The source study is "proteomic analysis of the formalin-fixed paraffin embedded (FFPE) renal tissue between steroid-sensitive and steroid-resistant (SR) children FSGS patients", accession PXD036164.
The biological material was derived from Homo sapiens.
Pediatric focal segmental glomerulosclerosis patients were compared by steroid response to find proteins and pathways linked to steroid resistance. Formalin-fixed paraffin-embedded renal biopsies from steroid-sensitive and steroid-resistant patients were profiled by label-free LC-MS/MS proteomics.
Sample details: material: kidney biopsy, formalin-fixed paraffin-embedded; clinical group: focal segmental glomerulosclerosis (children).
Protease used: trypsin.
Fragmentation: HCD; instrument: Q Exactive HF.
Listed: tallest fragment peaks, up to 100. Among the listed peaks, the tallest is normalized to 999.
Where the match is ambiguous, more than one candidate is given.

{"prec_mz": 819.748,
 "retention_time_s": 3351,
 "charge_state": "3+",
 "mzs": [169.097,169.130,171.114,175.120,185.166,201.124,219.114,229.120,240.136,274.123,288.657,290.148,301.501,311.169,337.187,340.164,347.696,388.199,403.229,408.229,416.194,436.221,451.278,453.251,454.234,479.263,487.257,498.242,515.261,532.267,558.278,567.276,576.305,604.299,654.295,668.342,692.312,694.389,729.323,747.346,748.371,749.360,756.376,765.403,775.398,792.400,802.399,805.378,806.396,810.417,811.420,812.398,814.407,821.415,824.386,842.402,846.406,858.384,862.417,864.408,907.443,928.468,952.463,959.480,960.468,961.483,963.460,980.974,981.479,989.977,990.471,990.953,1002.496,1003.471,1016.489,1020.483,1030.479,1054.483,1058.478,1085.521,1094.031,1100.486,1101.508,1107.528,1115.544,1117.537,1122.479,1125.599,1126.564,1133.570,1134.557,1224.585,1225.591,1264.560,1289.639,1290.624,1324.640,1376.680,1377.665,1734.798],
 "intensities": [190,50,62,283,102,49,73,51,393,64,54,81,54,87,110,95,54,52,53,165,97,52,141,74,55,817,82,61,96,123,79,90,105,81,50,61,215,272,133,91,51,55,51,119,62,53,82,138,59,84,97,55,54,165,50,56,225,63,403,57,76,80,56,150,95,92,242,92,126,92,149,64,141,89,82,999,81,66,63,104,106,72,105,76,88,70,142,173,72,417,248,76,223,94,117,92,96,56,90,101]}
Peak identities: 175.120 -> y1 +R; 290.148 -> y2 +D; 403.229 -> y3 +L; 532.267 -> y4 +E; 692.312 -> y5 +C(cam); 805.378 -> y6 +L; 862.417 -> y7 +G; 963.460 -> y8 +T; 1020.483 -> y9 +G; 1133.570 -> y10 +L; 567.276 -> y10²⁺; 1289.639 -> y12 +GV; 1376.680 -> y13 +S; 989.977 -> y19²⁺; 169.097 -> b2 +PA; 240.136 -> b3 +A; 337.187 -> b4 +P; 408.229 -> b5 +A; 479.263 -> b6 +A; 576.305 -> b7 +P; 1225.591 -> b14; 1324.640 -> b15 +V; 1003.471 -> y9-NH3; 1115.544 -> y10-H2O; 558.278 -> y10-H2O²⁺; 980.974 -> y19-H2O²⁺; 981.479 -> y19-NH3²⁺; 1016.489 -> y20-H2O²⁺; 171.114 -> LG internal; 201.124 -> LD-CO internal; 229.120 -> LD internal; 274.123 -> LC(cam) internal; 311.169 -> AAPA internal; 990.471 -> y19²⁺ iso1
Top candidate: PAAPAAPPFSSSSGVLGTGLC(cam)ELDR, probability 0.99
Modifications: carbamidomethylation on C21
Theoretical neutral mass: 2456.2006 Da
Matched intensity: 52%
Bonds covered: 19 of 24
Species: Homo sapiens
Neutral mass: 2456.222 Da